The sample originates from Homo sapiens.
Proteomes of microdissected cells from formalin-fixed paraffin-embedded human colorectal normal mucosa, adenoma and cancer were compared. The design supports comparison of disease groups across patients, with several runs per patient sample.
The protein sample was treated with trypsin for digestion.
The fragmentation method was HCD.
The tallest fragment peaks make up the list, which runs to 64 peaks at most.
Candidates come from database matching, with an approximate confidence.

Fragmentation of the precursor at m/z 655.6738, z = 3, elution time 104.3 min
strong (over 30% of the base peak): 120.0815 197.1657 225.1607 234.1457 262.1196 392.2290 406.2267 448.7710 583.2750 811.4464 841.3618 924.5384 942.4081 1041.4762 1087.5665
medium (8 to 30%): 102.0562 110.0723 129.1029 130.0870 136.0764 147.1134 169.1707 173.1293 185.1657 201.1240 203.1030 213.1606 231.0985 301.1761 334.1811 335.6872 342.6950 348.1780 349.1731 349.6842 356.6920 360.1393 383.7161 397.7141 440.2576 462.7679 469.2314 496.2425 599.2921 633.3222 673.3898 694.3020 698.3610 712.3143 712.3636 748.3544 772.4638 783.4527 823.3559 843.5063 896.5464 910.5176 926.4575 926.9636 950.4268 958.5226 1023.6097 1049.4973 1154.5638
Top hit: IGERQQVLVTEESFDSK (near certain)
Chemical formula: C84H137N23O31
Error: +7.4 ppm
Intensity explained: 58%
From protein: Threonylcarbamoyladenosine tRNA methylthiotransferase (CDKAL1, Q5VV42)
Location: 434-450
Taxon: Homo sapiens
Precursor neutral mass: 1964.000 Da
Order not shown by the fragments: G2-Q6
Ions assigned: y8 942.4081, b7 811.4464, b7++ 406.2267, y9 1041.4762, b8 924.5384, y2 234.1457, immonium F 120.0815, y5 583.2750, y7 841.3618, b6++ 356.6920, internal-VL-CO 185.1657, y6 712.3143, y1-H2O 129.1029, b8++ 462.7679, y1 147.1134, y3 349.1731, a7 783.4527, internal-VL 213.1606, y10 1154.5638, internal-TE 231.0985, b7-NH3++ 397.7141, y4 496.2425, internal-TE-CO 203.1030, y16++ 13C 926.9636, internal-VT 201.1240, y7-H2O 823.3559, y1-NH3 130.0870, immonium E 102.0562, y6-H2O 694.3020, internal-VT-CO 173.1293, internal-TEE 360.1393, y16++ 926.4575, b6-NH3++ 348.1780